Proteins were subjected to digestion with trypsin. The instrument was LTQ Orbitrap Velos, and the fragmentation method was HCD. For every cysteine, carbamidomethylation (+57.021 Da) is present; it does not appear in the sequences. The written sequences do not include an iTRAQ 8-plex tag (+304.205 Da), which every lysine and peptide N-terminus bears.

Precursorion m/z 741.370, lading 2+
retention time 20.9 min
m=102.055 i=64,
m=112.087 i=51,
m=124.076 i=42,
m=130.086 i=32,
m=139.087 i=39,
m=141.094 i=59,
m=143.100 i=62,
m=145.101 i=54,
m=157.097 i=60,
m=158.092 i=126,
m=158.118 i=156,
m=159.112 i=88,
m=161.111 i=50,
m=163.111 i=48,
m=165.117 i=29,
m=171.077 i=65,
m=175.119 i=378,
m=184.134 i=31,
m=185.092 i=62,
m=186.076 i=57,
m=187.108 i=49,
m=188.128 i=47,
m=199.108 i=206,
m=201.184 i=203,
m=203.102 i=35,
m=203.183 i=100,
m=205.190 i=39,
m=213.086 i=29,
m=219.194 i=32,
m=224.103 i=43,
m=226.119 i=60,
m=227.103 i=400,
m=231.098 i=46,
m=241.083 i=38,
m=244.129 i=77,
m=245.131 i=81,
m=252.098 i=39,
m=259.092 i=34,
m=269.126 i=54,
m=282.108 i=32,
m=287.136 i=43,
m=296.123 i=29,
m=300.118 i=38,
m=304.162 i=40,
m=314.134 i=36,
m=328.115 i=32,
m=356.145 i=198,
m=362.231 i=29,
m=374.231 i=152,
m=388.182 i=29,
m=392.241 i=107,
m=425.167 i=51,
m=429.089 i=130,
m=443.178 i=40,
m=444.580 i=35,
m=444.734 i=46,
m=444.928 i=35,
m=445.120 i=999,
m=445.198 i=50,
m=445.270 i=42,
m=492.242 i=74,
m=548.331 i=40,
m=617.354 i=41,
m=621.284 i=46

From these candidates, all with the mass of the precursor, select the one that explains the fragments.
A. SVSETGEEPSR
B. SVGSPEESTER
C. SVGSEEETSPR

(B)
Compare the matched b and y ions: 3 for A, 6 for B and 3 for C.

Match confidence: 0.99
Assignments: 175.119 [y1], 158.092 [y1-NH3], 392.241 [b1], 492.242 [y4], 102.055 [imm E], 112.087 [imm R-NH3], 621.284 [y5], 287.136 [y2-NH3], 617.354 [b4-H2O], 304.162 [y2], 548.331 [b3], 388.182 [y3-NH3]